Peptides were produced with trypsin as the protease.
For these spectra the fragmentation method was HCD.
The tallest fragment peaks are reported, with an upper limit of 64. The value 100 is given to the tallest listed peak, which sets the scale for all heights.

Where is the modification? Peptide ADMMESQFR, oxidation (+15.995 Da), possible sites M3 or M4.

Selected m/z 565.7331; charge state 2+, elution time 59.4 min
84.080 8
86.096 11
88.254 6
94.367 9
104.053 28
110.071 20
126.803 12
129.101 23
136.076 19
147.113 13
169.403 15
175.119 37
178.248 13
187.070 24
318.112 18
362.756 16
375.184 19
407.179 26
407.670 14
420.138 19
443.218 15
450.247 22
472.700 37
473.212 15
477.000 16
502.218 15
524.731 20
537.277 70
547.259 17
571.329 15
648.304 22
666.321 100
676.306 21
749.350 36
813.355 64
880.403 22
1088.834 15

The modification is placed on M4, which gives ADMM(ox)ESQFR. When tested against b3 at 318.112, y6^2+ at 407.179 and y6 at 813.355, the placement at M4 holds and the placement at M3 does not.

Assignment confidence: 99%
Annotated peaks:
175.119 y1
450.247 y3
537.277 y4
666.321 y5
813.355 y6
407.179 y6^2+
472.700 y7^2+
187.070 b2
318.112 b3
648.304 y5-H2O
375.184 y6-CH4SO^2+
880.403 y7-CH4SO
104.053 imm(M)